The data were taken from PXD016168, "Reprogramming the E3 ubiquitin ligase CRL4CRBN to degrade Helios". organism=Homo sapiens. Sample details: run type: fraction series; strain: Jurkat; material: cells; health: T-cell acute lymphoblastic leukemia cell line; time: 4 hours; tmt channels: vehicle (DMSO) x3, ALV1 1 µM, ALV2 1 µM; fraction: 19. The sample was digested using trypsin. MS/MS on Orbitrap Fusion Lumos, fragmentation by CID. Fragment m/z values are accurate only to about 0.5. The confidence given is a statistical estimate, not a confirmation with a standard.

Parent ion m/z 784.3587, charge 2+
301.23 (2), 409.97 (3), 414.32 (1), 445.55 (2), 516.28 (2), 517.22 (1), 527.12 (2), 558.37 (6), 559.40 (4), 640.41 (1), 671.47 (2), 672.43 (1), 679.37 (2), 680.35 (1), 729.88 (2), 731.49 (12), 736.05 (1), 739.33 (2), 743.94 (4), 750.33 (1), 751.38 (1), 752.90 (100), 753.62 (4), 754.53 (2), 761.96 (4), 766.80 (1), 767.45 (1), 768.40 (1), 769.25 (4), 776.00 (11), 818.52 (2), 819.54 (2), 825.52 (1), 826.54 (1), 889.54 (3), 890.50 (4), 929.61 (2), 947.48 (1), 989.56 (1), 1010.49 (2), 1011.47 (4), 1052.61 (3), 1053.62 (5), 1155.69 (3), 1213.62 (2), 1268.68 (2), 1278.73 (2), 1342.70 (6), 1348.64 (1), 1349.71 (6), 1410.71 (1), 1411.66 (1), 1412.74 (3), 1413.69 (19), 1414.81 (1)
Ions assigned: {"y4": 516.28, "b4": 558.37, "b5": 671.47, "b5 isotope": 672.43, "y5": 679.37, "b6": 818.52, "b7": 889.54, "y8": 1010.49, "b8": 1052.61, "b11": 1412.74}
Interpretation: [TMT6plex]-AAADLM[Oxidation]AYC[Carbamidomethyl]EAH
Conf.: high
Modifications: a TMT 6/10/11-plex tag on the N-terminus, oxidation on M6 and carbamidomethylation on C9
Formula: C63[13C]4H103N16[15N]O22S2
Calculated monoisotopic mass: 1566.7010 Da
Precursor mass error: +1.2 ppm
Cleavages seen: 6 of 11
Protein's organism: Homo sapiens
Peptide ends: one end was not made by the enzyme
Residues whose order the peaks leave open: A1-D4, C9-A11